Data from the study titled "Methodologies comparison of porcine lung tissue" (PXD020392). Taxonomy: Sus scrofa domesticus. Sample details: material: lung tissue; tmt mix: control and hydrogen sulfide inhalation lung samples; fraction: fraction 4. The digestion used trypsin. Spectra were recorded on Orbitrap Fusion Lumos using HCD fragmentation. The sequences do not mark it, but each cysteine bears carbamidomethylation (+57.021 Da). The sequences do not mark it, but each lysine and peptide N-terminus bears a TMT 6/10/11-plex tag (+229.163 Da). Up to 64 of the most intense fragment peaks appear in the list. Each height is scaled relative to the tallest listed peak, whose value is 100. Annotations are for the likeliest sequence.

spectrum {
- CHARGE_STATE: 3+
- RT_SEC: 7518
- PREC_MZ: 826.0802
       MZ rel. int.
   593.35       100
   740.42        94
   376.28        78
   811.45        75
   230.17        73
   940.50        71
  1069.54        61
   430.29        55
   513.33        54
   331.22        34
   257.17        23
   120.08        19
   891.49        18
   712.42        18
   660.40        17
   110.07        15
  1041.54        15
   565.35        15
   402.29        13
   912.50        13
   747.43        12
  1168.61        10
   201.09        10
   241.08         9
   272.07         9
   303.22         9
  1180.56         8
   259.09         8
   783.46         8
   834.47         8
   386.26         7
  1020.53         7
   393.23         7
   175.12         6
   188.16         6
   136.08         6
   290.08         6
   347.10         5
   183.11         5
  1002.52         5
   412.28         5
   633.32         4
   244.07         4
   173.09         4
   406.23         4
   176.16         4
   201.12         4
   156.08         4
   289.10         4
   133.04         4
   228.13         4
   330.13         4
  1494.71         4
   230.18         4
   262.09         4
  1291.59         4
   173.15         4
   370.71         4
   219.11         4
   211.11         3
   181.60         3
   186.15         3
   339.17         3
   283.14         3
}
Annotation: y1+ +K at 376.28, y2+ +H at 513.33, y2++ at 257.17, y3+ +F at 660.40, y4+ +S at 747.43, y5+ +S at 834.47, y6+ +G at 891.49, y7+ +E at 1020.53, y8+ +C at 1180.56, b1+ +T at 331.22, b2+ +V at 430.29, b3+ +Y at 593.35, b4+ +F at 740.42, b5+ +A at 811.45, b6+ +E at 940.50, b7+ +E at 1069.54, b8+ +V at 1168.61, y7-H2O+ at 1002.52, y9-NH3+ at 1291.59, b2-H2O+ at 412.28, a1+ at 303.22, a2+ at 402.29, a3+ at 565.35, a4+ at 712.42, a5+ at 783.46, a6+ at 912.50, a7+ at 1041.54, internal AE-CO at 173.09, internal AE at 201.09, internal FA at 219.11, internal VQ at 228.13, internal EE-H2O at 241.08, internal EE at 259.09, internal CE-CO at 262.09, internal CE-H2O at 272.07, internal QC at 289.10, internal CE at 290.08, internal AEE at 330.13, internal CEG at 347.10, imm(H) at 110.07, imm(F) at 120.08, imm(C(cam)) at 133.04, imm(Y) at 136.08, tag ion at 230.17
Possible peptides:
1. TVYFAEEVQCEGSSFHK | 99%
Mods: only the fixed ones; Elemental formula: C105[13C]8H168N24[15N]2O34S; Calculated monoisotopic mass: 2475.2146 Da; Share of listed intensity explained: 92%; Backbone bonds with an ion: 16 of 16; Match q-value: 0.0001